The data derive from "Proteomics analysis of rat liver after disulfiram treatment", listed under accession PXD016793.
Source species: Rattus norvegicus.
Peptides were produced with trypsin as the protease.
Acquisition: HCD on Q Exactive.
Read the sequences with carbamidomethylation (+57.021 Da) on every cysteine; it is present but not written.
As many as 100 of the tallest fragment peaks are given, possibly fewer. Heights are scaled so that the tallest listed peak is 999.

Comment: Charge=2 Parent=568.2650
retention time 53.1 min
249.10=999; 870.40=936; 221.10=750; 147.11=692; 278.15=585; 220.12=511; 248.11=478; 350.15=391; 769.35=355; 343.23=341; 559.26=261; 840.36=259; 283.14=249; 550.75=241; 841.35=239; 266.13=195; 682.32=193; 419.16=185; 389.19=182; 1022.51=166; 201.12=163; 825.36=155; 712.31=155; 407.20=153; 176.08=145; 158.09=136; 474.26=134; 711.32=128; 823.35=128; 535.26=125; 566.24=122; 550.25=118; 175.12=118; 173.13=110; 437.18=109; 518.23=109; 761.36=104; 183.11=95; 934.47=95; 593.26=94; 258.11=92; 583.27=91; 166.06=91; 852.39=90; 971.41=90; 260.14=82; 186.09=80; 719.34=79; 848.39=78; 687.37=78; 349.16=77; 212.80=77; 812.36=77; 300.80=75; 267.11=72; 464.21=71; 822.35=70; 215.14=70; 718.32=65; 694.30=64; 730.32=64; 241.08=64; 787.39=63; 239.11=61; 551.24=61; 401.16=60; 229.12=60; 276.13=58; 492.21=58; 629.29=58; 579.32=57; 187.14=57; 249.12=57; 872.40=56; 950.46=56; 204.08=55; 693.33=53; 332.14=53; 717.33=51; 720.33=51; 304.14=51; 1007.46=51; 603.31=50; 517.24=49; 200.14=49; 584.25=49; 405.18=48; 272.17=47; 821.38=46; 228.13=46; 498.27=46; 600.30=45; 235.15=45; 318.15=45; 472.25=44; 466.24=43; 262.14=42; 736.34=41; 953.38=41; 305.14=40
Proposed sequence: QHTSFQEMK - 0.99
Mods: none
Formula: C48H74N14O16S
Monoisotopic mass: 1134.5128 Da
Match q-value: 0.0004
Residues whose order the peaks leave open: none
Fragment ions: 249.10 b2-17, 870.40 y7, 221.10 internal HT-18, 147.11 y1, 278.15 y2, 248.11 b2-18, 350.15 b3-17, 769.35 y6, 559.26 p-18^2, 840.36 b7-18, 841.35 b7-17, 266.13 b2, 682.32 y5, 389.19 y3-18, 712.31 b6-17, 407.20 y3, 711.32 b6-18, 535.26 y4, 437.18 b4-17, 518.23 y4-17, 258.11 internal QE, 583.27 b5-18, 852.39 y7-18, 971.41 b8-18, 260.14 y2-18, 349.16 b3-18, 464.21 internal TSFQ, 239.11 internal HT, 276.13 internal FQ, 492.21 internal SFQE, 1007.46 y8, 517.24 y4-18, 584.25 b5-17, 405.18 internal FQE